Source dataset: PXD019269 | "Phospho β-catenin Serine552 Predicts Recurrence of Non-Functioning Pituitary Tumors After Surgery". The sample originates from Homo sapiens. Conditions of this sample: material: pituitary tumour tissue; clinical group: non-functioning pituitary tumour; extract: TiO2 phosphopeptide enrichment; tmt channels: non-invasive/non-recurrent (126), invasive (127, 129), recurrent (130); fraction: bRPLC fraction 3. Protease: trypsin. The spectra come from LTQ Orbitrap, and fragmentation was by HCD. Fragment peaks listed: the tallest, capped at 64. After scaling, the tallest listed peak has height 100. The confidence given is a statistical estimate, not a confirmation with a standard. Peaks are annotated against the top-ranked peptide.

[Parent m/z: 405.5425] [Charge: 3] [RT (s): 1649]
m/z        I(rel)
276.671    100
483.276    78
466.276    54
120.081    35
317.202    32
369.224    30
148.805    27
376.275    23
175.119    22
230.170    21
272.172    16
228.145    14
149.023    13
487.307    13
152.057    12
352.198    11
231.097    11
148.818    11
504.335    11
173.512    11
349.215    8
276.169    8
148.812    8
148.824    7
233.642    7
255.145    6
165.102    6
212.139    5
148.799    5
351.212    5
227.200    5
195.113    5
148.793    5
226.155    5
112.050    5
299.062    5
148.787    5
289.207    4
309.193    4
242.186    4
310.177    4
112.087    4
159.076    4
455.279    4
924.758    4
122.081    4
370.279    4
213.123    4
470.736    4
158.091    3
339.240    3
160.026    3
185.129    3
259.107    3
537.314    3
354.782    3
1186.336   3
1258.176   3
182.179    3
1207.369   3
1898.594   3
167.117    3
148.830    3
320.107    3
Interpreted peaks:
immonium R-NH3: 112.087
y1-NH3+: 158.091
y1+: 175.119
whole tag: 230.170
y4++: 233.642
y2-NH3+: 255.145
y2+: 272.172
a1+: 289.207
b1+: 317.202
y3-H2O+: 351.212
y3-NH3+: 352.198
y3+: 369.224
y4+: 466.276
b3-H3PO4+: 483.276
y5+: 537.314
Likeliest peptide: (tmt)-SPS(ph)PAPPPR
Certainty: 0.98
Alternatives: none in contention
Mods: a TMT 6/10/11-plex tag on the N-terminus and phosphorylation on S3; Mass error: -0.2 ppm; Matched intensity: 40%; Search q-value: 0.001; Organism: Homo sapiens; Order taken from the database: P2-P4